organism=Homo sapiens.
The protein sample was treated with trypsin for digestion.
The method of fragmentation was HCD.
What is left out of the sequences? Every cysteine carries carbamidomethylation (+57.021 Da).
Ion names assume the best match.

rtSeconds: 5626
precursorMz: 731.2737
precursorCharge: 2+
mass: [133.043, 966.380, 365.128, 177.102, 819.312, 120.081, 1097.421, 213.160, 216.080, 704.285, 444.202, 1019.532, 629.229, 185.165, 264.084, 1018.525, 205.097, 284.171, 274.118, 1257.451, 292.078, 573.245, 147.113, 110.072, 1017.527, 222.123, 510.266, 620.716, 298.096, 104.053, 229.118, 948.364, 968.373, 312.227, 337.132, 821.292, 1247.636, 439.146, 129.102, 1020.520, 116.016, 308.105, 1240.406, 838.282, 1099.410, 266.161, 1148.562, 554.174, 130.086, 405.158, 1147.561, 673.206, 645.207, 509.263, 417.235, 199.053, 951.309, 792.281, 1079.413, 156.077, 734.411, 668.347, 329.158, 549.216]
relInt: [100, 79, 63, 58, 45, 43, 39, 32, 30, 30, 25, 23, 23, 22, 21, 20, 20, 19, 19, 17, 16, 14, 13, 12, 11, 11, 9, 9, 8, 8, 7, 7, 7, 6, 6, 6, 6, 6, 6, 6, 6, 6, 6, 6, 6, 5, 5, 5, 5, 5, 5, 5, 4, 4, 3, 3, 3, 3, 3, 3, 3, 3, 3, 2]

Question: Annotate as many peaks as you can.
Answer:
ion	m/z
Imm-M	104.05
Imm-H	110.07
Imm-F	120.08
y1-H2O	129.10
y1-NH3	130.09
Imm-C(cam)	133.04
y1	147.11
a2	177.10
b2	205.10
int. CM-CO	264.08
y2-H2O	266.16
y2	284.17
int. CM	292.08
int. CH	298.10
int. FC	308.11
a3	337.13
b3	365.13
int. FCM	439.15
y3	444.20
y8(2+)	549.22
int. CMFD	554.17
y4	573.25
y9-NH3(2+)	620.72
y9(2+)	629.23
y5	704.29
y6	819.31
y7-H2O	948.36
y7	966.38
y8-H2O	1079.41
y8	1097.42
y9	1257.45

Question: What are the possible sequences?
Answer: GFCMFDMECHK (confidence 0.99)

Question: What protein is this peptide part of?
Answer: Cytochrome P450 3A4 (CYP3A4, P08684), residues 56 to 66.

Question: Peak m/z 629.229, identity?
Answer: m/z: 629.229 | Ion: y9(2+) | Description: the last 9 residues (CMFDMECHK), charge 2+

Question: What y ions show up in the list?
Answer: y1, y2, y3, y4, y5, y6, y7, y8 and y9.

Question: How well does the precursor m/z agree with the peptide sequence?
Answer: Since the calculated m/z is 731.2745, the error works out to -1.2 ppm.